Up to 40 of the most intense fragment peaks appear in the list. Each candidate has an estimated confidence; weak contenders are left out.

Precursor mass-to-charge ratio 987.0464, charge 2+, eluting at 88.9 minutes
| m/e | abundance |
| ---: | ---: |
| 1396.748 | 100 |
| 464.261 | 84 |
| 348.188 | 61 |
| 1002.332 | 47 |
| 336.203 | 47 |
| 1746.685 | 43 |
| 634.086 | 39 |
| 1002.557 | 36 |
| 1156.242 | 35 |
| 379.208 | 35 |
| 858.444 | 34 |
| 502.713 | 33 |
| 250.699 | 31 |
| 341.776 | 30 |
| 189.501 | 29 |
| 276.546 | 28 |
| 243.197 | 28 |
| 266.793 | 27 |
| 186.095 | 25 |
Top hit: VVHQIPVVHTSESGAATLK (0.60)
Observed mass: 1972.078 Da
Assigned peaks:
ion	m/z
b3	336.20
int. HQI	379.21
b4	464.26
y14	1396.75

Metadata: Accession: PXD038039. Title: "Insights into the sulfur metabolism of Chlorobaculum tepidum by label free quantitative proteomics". The biological material was derived from Chlorobaculum tepidum TLS. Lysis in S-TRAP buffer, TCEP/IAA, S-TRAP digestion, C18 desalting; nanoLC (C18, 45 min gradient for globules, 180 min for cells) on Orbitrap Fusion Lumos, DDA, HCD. Conditions of this sample: material: whole cell lysate; time: 40 hours post incubation. Peptides were produced with trypsin as the protease. The method of fragmentation was HCD.